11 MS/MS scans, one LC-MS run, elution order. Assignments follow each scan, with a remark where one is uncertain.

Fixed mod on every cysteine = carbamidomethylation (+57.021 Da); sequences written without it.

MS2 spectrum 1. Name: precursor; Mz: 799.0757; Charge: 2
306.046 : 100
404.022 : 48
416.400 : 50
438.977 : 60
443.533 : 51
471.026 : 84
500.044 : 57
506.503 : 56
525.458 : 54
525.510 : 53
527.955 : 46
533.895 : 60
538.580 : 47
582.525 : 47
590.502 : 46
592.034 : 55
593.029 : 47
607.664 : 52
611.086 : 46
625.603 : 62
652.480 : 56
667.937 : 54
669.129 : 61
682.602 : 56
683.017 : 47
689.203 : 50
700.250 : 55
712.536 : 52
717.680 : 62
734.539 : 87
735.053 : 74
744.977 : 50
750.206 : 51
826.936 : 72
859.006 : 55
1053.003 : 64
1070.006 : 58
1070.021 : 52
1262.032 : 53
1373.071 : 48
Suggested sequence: unknown

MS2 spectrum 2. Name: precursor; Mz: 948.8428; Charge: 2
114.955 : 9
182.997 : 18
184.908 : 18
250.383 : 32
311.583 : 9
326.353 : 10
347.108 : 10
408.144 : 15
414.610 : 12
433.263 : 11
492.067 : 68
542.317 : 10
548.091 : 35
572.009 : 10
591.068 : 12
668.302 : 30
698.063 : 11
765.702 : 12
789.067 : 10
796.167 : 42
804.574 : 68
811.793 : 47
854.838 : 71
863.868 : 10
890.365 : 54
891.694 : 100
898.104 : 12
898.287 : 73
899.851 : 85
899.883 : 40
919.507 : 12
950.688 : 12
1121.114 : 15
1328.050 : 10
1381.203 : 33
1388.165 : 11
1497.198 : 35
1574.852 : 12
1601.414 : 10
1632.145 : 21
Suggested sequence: no confident match

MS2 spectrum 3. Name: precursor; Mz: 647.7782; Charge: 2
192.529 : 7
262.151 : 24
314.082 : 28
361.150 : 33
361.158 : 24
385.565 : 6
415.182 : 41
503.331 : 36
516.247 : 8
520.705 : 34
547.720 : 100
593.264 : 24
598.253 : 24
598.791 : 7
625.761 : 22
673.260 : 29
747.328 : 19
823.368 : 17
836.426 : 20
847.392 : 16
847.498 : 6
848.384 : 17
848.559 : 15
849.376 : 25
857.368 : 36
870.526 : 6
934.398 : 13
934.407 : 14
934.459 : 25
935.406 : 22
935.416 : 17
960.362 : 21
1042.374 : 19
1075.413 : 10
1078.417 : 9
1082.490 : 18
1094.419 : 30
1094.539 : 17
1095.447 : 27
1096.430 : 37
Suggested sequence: TVCS[Phospho]TYLQSR
Confidence in the match: 35%
Other contenders: TVCST[Phospho]YLQSR (35%); TVCSTYLQS[Phospho]R (10%); TVCSTY[Phospho]LQSR (10%)
These differ only in where the modification sits.
Fragment annotation, assuming the first:
y8^2 547.72
b3 361.15
y8 1094.42
y2 262.15
y7-98 836.43
b8-98 935.42
y7 934.41
p-98^2 598.79

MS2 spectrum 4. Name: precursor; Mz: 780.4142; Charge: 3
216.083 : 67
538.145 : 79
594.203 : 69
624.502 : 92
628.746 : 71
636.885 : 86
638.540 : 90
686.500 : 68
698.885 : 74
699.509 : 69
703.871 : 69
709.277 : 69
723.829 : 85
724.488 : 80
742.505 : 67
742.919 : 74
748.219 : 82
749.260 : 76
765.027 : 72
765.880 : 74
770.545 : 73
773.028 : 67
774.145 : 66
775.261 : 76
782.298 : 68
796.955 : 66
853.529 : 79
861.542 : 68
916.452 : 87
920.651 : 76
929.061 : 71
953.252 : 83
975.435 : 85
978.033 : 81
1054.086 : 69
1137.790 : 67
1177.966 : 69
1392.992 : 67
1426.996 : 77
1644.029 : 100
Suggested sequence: not identified

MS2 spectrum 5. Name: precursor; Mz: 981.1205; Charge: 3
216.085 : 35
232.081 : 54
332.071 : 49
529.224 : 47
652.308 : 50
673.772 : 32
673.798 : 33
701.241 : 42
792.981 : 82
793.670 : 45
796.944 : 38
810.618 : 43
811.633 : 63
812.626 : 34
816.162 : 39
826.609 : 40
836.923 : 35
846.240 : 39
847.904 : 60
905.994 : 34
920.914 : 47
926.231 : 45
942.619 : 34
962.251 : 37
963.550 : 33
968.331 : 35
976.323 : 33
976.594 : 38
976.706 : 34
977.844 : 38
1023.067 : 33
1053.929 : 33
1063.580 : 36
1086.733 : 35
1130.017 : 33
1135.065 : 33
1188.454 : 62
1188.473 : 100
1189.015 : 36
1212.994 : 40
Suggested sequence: none found

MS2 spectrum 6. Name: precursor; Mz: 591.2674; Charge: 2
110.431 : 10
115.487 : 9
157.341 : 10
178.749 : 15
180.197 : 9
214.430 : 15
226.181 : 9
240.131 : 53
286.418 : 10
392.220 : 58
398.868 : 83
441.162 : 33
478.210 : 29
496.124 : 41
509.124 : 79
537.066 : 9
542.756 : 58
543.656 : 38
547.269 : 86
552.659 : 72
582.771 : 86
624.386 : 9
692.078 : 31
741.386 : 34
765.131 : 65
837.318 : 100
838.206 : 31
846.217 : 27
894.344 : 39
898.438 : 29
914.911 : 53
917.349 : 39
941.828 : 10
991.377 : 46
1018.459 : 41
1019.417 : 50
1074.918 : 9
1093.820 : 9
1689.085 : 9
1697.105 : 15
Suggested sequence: YVY[Phospho]GHHGIR
Confidence in the match: 85%
Other contenders: anything else (15%)
Fragment annotation:
b6 837.32
y8 1018.46
b7 894.34

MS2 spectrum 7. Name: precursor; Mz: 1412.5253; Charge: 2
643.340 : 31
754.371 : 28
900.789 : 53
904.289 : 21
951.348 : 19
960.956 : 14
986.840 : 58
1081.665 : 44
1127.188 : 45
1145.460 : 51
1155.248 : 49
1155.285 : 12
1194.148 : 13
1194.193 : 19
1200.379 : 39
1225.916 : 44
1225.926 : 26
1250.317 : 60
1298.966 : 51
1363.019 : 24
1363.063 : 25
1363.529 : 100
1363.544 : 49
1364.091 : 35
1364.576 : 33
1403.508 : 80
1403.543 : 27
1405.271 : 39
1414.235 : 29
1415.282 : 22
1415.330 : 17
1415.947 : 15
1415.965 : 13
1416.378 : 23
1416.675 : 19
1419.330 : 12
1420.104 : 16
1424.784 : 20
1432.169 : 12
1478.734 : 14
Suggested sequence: unknown

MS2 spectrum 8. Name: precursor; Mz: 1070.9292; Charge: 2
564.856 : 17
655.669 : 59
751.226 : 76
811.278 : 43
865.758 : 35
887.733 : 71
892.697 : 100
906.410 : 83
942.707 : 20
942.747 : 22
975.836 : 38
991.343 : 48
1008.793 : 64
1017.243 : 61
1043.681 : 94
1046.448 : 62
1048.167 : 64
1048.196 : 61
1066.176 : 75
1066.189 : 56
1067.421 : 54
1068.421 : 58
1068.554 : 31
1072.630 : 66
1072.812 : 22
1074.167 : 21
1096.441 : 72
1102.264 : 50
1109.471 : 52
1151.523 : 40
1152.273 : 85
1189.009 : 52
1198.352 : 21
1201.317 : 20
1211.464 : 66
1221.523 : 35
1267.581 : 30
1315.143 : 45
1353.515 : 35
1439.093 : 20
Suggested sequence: no confident match

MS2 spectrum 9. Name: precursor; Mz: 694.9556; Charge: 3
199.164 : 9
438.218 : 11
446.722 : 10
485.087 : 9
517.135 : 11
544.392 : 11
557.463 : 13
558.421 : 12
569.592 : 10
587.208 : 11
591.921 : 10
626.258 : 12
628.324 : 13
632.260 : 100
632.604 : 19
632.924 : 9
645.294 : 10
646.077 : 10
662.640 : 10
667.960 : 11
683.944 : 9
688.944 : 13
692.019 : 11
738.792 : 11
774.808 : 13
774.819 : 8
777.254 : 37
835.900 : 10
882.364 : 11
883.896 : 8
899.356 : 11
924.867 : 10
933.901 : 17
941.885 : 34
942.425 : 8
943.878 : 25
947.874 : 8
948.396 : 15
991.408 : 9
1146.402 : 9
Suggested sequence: STPYSAY[Phospho]DPETYTGHWK
Confidence in the match: 60%
Other contenders: STPYSAYDPETY[Phospho]TGHWK (25%); anything else (15%)
These differ only in where the modification sits.
Fragment annotation, assuming the first:
y15^3 632.26
p-18^3 688.94
y5 628.32
y11^2 738.79
y14^2 899.36
y7^2 446.72
y15^2 947.87

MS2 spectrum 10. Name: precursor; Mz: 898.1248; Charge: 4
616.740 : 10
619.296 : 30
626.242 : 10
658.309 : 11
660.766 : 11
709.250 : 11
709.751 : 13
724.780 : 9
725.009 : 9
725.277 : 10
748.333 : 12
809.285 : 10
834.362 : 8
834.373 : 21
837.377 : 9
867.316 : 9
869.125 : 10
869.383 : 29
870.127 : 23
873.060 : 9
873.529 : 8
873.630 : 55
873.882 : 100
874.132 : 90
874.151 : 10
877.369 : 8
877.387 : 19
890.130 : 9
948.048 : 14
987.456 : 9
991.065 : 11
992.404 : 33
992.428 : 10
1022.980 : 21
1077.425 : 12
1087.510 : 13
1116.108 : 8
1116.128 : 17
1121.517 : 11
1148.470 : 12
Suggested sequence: unidentified

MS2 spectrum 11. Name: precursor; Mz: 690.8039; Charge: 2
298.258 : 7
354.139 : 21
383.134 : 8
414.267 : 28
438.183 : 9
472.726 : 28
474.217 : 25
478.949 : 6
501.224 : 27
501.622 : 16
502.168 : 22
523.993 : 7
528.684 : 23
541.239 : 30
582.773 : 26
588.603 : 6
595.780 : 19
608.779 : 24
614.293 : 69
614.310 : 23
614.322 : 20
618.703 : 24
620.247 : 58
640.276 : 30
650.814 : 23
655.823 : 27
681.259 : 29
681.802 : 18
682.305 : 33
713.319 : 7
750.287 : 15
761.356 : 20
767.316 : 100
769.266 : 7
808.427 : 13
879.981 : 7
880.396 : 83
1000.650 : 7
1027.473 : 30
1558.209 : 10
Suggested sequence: TDHFIFTY[Phospho]TR
Confidence in the match: 99%
Fragment annotation:
y5 767.32
y6 880.40
b5 614.29
y4 620.25
y9^2 640.28
y7 1027.47
y8^2 582.77
y3-17 502.17
b3 354.14
b6 761.36
p-18^2 681.80
y5-17 750.29

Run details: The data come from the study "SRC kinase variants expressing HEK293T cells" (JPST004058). Taxon: Homo sapiens. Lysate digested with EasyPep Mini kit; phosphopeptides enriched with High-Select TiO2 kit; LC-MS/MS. Enzyme used for proteolysis: trypsin.